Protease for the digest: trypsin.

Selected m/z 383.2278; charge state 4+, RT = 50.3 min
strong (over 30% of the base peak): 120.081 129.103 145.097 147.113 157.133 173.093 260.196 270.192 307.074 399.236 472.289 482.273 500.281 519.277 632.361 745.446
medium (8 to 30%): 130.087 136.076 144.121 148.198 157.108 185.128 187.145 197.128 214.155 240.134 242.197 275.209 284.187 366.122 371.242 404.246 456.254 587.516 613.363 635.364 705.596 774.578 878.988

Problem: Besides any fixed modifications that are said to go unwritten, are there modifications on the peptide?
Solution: None to report.

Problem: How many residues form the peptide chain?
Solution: Its length is 13 residues.

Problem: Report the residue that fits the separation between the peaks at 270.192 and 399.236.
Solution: They sit 129.044 apart, and that matches glutamate (E) (residue mass 129.043).

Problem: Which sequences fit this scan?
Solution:
  RIETITALLDEKK	very high

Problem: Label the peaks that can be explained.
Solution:
| m/z | ion |
|---|---|
| 147.11 | y1 +K |
| 275.21 | y2 +K |
| 404.25 | y3 +E |
| 519.28 | y4 +D |
| 632.36 | y5 +L |
| 745.45 | y6 +L |
| 270.19 | b2 +RI |
| 399.24 | b3 +E |
| 500.28 | b4 +T |
| 613.36 | b5 +I |
| 129.10 | y1-H2O |
| 130.09 | y1-NH3 |
| 482.27 | b4-H2O |
| 242.20 | a2 |
| 371.24 | a3 |
| 472.29 | a4 |
| 145.10 | internal TA-CO |
| 157.13 | internal AL-CO |
| 173.09 | internal TA |
| 185.13 | internal AL |

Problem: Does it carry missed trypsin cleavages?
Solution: The chain stayed uncut after R1 and K12, which makes 2.